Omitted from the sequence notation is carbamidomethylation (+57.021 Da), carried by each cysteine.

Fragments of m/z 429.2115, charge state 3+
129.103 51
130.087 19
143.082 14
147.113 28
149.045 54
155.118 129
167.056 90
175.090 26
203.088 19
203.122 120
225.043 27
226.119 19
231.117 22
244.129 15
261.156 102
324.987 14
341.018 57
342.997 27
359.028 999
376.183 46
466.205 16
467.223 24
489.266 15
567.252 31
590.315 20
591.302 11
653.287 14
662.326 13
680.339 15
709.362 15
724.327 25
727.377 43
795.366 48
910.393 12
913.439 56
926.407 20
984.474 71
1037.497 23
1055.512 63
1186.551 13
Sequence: VMAAGEHTIN[Deamidated]NK
Certainty: 0.95
Mods: deamidation on N10; Chemical formula: C53H88N16O19S; Mass error: -0.4 ppm; Intensity explained: 31%; Observed mass: 1284.613 Da; Order taken from the database: G5-E6
Annotation: 129.103: y1-H2O, 130.087: y1-NH3, 147.113: y1, 203.122: a2, 231.117: b2, 244.129: y2-NH3, 261.156: y2, 376.183: y3, 467.223: internal-HTIN[Deamidated], 489.266: y4, 590.315: y5, 709.362: y6-H2O, 727.377: y6, 913.439: y8, 984.474: y9, 1037.497: y10-H2O, 1055.512: y10, 1186.551: y11

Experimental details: Species listed for the study: Spodoptera frugiperda and Trichoplusia ni. Sample details: strain: High Five; material: cells; extract: tryptic peptides, high pH reversed-phase prefractionated; method: MaxQuant Andromeda peak list, HCD FTMS. Proteolysis: trypsin. The peak lists were processed by MaxQuant, which moves fragments of known charge to their 1+ m/z.